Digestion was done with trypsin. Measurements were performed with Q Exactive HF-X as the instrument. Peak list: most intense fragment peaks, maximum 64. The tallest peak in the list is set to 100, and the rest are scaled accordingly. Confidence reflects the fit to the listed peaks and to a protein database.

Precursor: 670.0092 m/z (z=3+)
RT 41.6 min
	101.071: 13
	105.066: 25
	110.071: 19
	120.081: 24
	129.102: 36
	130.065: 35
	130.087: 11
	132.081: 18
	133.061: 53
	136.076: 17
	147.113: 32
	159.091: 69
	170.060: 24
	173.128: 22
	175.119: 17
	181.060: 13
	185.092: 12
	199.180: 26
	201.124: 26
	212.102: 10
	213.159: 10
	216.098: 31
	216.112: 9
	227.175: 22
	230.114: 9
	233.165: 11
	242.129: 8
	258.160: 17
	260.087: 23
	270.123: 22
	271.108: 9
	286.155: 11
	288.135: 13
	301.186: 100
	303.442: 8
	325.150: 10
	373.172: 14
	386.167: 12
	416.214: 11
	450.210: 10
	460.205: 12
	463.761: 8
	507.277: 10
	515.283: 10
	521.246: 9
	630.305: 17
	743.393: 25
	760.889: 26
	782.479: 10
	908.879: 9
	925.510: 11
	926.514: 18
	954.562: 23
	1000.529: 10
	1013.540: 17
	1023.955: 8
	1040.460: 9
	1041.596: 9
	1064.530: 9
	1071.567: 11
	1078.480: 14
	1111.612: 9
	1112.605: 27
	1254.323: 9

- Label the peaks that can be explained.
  [(147.11, "y1+ +K"), (301.19, "y3+ +PG"), (416.21, "y4+ +D"), (515.28, "y5+ +V"), (630.31, "y6+ +D"), (743.39, "y7+ +I"), (1000.53, "y10+ +GTV"), (1071.57, "y11+ +A"), (760.89, "y16++"), (288.14, "b2+ +WT"), (129.10, "y1-H2O+"), (130.09, "y1-NH3+"), (270.12, "b2-H2O+"), (212.10, "int. SAA-H2O"), (230.11, "int. SAA"), (450.21, "int. PGHSA"), (521.25, "int. PGHSAA"), (110.07, "imm H"), (159.09, "imm W")]

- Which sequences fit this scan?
  WTVTPGHSAAGTVIDVDPGK
Posterior probability: 99%

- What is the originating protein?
  Probable transcriptional regulatory protein (Possibly ArsR-family) (Rv0576, O53773, Mycobacterium tuberculosis), residues 148 to 167.

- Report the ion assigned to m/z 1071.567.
  Ion y11+ is the peak at m/z 1071.567: the last 11 residues (AGTVIDVDPGK), charge 1+.

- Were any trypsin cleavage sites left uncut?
  Missed sites: 0.